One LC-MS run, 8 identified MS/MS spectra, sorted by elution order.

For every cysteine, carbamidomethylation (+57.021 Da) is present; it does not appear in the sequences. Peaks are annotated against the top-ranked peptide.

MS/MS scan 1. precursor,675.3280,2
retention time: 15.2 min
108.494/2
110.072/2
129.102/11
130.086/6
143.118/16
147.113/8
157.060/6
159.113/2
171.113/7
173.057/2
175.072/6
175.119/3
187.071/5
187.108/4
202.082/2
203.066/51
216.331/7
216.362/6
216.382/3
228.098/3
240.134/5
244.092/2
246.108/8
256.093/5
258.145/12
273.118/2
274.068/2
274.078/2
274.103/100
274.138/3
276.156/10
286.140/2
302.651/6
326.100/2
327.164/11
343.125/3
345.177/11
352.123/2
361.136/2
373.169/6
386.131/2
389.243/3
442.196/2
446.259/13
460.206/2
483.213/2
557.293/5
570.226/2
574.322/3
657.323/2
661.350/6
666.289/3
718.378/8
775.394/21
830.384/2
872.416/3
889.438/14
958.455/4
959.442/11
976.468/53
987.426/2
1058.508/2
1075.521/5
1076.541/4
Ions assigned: b3 = 274.10 | y10 = 976.47 | b2 = 203.07 | y8 = 775.39 | AV-CO internal = 143.12 | y9 = 889.44 | y4 = 446.26 | y2-H2O = 258.15 | y10-NH3 = 959.44 | a4 = 345.18 | y1-H2O = 129.10 | y2 = 276.16 | y1 = 147.11 | a3 = 246.11 | y7 = 718.38 | AV internal = 171.11 | a2 = 175.07 | b4 = 373.17 | y6 = 661.35 | y1-NH3 = 130.09 | b3-H2O = 256.09 | y11 = 1075.52 | y5-NH3 = 557.29 | DA internal = 187.07 | VS internal = 187.11 | y10-H2O = 958.46 | y5 = 574.32 | y9-NH3 = 872.42 | y3 = 389.24 | SN internal = 202.08 | b5 = 460.21 | y11-NH3 = 1058.51 | DAV internal = 286.14 | GSQ internal = 273.12 | VS-CO internal = 159.11 | b5-H2O = 442.20
Sequences that fit:
1) SDAVSNGGSQGIEK as its M+1 isotope | 0.90

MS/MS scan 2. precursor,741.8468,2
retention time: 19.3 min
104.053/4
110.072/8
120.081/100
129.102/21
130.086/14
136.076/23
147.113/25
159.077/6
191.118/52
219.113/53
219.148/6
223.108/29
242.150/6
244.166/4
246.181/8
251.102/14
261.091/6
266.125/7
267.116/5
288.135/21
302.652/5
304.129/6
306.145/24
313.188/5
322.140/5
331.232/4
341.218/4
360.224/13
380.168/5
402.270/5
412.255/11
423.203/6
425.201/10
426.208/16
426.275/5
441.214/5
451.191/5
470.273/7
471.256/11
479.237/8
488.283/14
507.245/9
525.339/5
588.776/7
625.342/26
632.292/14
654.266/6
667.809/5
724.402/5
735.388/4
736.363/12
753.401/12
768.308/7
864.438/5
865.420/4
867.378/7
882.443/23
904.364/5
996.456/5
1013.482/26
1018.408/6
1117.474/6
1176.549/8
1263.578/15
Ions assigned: imm(F) = 120.08 | b2 = 219.11 | a2 = 191.12 | SY-CO internal = 223.11 | y8 = 1013.48 | y5 = 625.34 | y1 = 147.11 | b3 = 306.15 | y7 = 882.44 | imm(Y) = 136.08 | y1-H2O = 129.10 | b3-H2O = 288.14 | y10 = 1263.58 | y4 = 488.28 | y10^2 = 632.29 | y1-NH3 = 130.09 | SY internal = 251.10 | y3 = 360.22 | y6 = 753.40 | y4-NH3 = 471.26 | y8^2 = 507.25 | y2 = 246.18 | imm(H) = 110.07 | y9 = 1176.55 | HQNV internal = 479.24 | QH internal = 266.13 | y4-H2O = 470.27 | y9^2 = 588.78 | ME internal = 261.09 | ASY-H2O internal = 304.13 | AS internal = 159.08 | y8-NH3 = 996.46 | y11^2 = 667.81 | y7-H2O = 864.44 | ASY internal = 322.14 | HQN internal = 380.17 | imm(M) = 104.05 | y7-NH3 = 865.42
Sequences that fit:
1) FASYMEQHQNVK as its M+1 isotope | 0.99

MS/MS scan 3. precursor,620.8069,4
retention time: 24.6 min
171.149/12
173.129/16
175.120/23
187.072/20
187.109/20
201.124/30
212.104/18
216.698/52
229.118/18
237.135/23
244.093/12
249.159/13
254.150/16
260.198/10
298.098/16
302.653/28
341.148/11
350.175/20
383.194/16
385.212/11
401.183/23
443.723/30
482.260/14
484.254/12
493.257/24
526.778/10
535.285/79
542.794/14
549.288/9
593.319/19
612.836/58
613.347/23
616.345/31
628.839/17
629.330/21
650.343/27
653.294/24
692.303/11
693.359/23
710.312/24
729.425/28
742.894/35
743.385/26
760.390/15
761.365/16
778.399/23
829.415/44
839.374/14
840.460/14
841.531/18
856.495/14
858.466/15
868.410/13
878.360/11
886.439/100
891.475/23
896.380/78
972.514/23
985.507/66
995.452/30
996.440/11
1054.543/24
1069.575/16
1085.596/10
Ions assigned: y8 = 886.44 | b9 = 896.38 | y9 = 985.51 | y7 = 829.42 | y14^2 = 742.89 | y8^2 = 443.72 | b10 = 995.45 | b6 = 653.29 | y9^2 = 493.26 | b7 = 710.31 | b2 = 237.14 | y13^2 = 693.36 | y11^2 = 593.32 | y12^2 = 628.84 | VGP internal = 254.15 | y10^2 = 542.79 | y9-H2O^2 = 484.25 | DAG internal = 244.09 | b7-H2O = 692.30 | EGVV internal = 385.21 | b9-H2O = 878.36
Sequences that fit:
1) VHTEDAGEGVVEATVVGPNGREEK as its M+1 isotope | 0.99

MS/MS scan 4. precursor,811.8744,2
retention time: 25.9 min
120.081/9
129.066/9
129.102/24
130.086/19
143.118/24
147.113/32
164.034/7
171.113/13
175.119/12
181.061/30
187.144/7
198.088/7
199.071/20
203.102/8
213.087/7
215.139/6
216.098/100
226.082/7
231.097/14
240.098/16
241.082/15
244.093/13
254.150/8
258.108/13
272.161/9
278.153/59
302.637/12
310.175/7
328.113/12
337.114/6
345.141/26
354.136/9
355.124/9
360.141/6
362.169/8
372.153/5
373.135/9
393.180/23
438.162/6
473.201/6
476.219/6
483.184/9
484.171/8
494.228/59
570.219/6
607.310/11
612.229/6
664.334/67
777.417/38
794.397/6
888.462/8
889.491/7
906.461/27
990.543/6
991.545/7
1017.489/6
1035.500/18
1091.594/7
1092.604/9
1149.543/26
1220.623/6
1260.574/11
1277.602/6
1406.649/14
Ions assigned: b2 = 216.10 | y6 = 664.33 | y2 = 278.15 | y4 = 494.23 | y7 = 777.42 | y1 = 147.11 | y8 = 906.46 | b3 = 345.14 | y10 = 1149.54 | y1-H2O = 129.10 | LG-CO internal = 143.12 | y3 = 393.18 | b2-NH3 = 199.07 | y1-NH3 = 130.09 | y9 = 1035.50 | QE-H2O internal = 240.10 | y12 = 1406.65 | QE internal = 258.11 | LG internal = 171.11 | NE internal = 244.09 | b3-NH3 = 328.11 | y11-NH3 = 1260.57 | y5 = 607.31 | NEE internal = 373.14 | NEE-H2O internal = 355.12 | GIT internal = 272.16 | GIT-H2O internal = 254.15 | b2-H2O = 198.09 | IT-CO internal = 187.14 | NE-H2O internal = 226.08 | y11 = 1277.60 | IT internal = 215.14 | b4 = 473.20 | b5-NH3 = 570.22 | y4-H2O = 476.22 | y9-H2O = 1017.49 | EQN internal = 372.15
Sequences that fit:
1) SQEQNEELGITDMK as its M+1 isotope | 0.99

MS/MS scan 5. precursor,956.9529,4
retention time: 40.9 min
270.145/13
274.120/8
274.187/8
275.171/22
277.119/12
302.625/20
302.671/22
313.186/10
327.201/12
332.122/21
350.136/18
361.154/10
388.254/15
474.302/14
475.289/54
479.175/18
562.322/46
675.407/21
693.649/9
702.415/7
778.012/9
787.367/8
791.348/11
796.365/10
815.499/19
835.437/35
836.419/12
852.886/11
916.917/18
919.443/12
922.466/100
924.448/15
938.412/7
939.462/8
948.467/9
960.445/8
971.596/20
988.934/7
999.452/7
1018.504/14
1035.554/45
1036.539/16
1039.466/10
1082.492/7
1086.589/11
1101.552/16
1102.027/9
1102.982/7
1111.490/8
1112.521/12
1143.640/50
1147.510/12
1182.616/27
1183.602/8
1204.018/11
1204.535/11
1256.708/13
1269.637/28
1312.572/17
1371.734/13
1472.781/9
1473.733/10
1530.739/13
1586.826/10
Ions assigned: y8 = 922.47 | y4 = 475.29 | y5 = 562.32 | y9 = 1035.55 | y7 = 835.44 | y11 = 1269.64 | y10 = 1182.62 | y2 = 275.17 | b3-H2O = 332.12 | y6 = 675.41 | b3 = 350.14 | b4 = 479.18 | b17^2 = 916.92 | b27-NH3^2 = 1312.57 | y3 = 388.25 | y9-NH3 = 1018.50 | y14 = 1530.74 | b8 = 919.44 | FE internal = 277.12 | b7 = 791.35 | b16^2 = 852.89 | b25^2 = 1204.02 | b20^2 = 1039.47 | LSC internal = 361.15 | KPS internal = 313.19 | y13 = 1473.73 | b18^2 = 960.45 | b15-NH3^2 = 787.37 | b22^2 = 1111.49 | CL internal = 274.12 | b22-NH3^2 = 1102.98 | b19^2 = 988.93
Sequences that fit:
1) DSFEKPSKPSGDESVNQSGTSGAGGFSFLSCLSSLQK as its M+2 isotope | 0.99

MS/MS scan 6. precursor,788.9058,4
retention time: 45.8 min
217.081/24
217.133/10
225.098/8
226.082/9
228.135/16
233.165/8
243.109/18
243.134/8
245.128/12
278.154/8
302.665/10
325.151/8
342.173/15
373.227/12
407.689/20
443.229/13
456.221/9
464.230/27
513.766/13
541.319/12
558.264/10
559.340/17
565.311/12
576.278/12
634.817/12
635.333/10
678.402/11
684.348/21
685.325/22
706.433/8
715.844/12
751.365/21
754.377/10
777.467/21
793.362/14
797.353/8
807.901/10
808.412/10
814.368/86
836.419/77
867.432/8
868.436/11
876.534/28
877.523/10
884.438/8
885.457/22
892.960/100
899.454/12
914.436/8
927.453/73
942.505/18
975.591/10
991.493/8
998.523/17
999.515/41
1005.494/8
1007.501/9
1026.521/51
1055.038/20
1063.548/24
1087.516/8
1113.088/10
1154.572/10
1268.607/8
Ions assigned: y16^2 = 892.96 | b7 = 814.37 | y15^2 = 836.42 | b8 = 927.45 | b9 = 1026.52 | y18^2 = 999.52 | b8^2 = 464.23 | y19^2 = 1063.55 | DT internal = 217.08 | b6 = 685.33 | y7 = 885.46 | b12^2 = 684.35 | y13^2 = 751.37 | b7^2 = 407.69 | y19-NH3^2 = 1055.04 | y17^2 = 942.51 | QN internal = 243.11 | a9 = 998.52 | y4 = 559.34 | VQ internal = 228.14 | y7^2 = 443.23 | b9^2 = 513.77 | b11^2 = 634.82 | y4-H2O = 541.32 | y24^3 = 899.45 | y12^2 = 715.84 | y7-NH3 = 868.44 | y20^2 = 1113.09 | y14^2 = 807.90 | b10 = 1154.57 | y6-NH3 = 754.38 | b4 = 456.22 | b7-NH3 = 797.35 | EL internal = 243.13 | y16-NH3^2 = 884.44 | b11 = 1268.61 | y7-H2O = 867.43 | y9 = 1087.52
Sequences that fit:
1) RPSDTQELVQNVLGLATLESDNPDLRDR as its M+1 isotope | 0.99

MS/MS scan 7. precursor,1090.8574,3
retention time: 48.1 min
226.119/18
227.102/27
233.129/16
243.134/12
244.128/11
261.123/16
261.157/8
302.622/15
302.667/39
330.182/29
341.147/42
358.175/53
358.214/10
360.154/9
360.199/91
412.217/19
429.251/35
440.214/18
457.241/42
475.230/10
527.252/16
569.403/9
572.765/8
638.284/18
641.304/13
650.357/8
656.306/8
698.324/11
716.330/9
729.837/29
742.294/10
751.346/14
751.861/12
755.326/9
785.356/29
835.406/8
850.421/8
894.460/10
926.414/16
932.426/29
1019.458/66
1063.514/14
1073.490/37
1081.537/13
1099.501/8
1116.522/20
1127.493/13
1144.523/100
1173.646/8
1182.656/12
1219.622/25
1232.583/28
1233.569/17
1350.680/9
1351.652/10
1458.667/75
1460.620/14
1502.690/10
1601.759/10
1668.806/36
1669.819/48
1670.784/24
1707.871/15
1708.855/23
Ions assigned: b10 = 1144.52 | y3 = 360.20 | y12 = 1458.67 | y8 = 1019.46 | PPY internal = 358.18 | y14+i = 1669.82 | PEN internal = 341.15 | PPYV internal = 457.24 | b9 = 1073.49 | y14 = 1668.81 | y7 = 932.43 | y12^2 = 729.84 | y6 = 785.36 | y10 = 1232.58 | PE internal = 227.10 | a10 = 1116.52 | y5 = 638.28 | PENV internal = 440.21 | PY internal = 261.12 | b8 = 926.41 | PY-CO internal = 233.13 | b13^2 = 751.35 | b5 = 641.30 | b10-NH3 = 1127.49 | LE internal = 243.13 | b6 = 698.32 | y4 = 475.23 | b2 = 261.16 | b10^2 = 572.77
Sequences that fit:
1) FLEHNGPMFAPPYVPLPENVSFFYDGQR as its M+2 isotope | 0.99

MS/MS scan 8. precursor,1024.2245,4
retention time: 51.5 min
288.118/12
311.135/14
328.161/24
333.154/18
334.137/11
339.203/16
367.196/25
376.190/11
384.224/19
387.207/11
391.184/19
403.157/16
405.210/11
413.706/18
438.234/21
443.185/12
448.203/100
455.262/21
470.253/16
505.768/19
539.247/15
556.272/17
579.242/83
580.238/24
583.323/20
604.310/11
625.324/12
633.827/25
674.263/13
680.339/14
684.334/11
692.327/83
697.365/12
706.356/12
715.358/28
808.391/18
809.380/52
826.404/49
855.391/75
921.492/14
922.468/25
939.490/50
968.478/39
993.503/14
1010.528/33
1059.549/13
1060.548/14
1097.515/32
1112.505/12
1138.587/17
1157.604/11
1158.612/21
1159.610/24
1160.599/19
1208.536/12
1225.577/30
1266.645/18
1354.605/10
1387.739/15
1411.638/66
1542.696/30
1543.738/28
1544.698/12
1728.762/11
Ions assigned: y4 = 448.20 | y6 = 692.33 | y5 = 579.24 | y7 = 855.39 | y12 = 1411.64 | b8-NH3 = 809.38 | b9 = 939.49 | b8 = 826.40 | y8 = 968.48 | b10 = 1010.53 | y9 = 1097.52 | y10 = 1225.58 | y13 = 1542.70 | b9-NH3 = 922.47 | b4-NH3 = 367.20 | AQQ internal = 328.16 | b5 = 455.26 | b5-NH3 = 438.23 | b6 = 583.32 | b4 = 384.22 | y3 = 391.18 | b8-H2O = 808.39 | b12 = 1266.65 | b11 = 1138.59 | YLFD internal = 539.25 | b7-NH3 = 680.34 | b10-NH3 = 993.50 | b7 = 697.37 | ASE internal = 288.12 | AQNE internal = 443.19 | y14 = 1728.76 | y11 = 1354.61
Sequences that fit:
1) QAALAQNEIAQQYLFDASEAEAWMGEQELYLMGDEK as its M+3 isotope | 0.99

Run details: Species sampled: Echinococcus multilocularis. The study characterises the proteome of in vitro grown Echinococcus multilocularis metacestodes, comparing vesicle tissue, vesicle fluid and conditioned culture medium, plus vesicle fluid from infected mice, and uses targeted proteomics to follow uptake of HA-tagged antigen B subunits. Vesicle tissue lysed in 8 M urea, reduced, alkylated, short SDS-PAGE, lane cut into five slices, in-gel trypsin digestion; nanoLC C18 40-min gradient on Q Exactive, data-dependent top-10 label-free acquisition. Sample details: material: metacestode vesicle tissue; method: nanoLC C18, Q Exactive, data-dependent label-free. Protein digestion was performed with trypsin. Frag. method: HCD.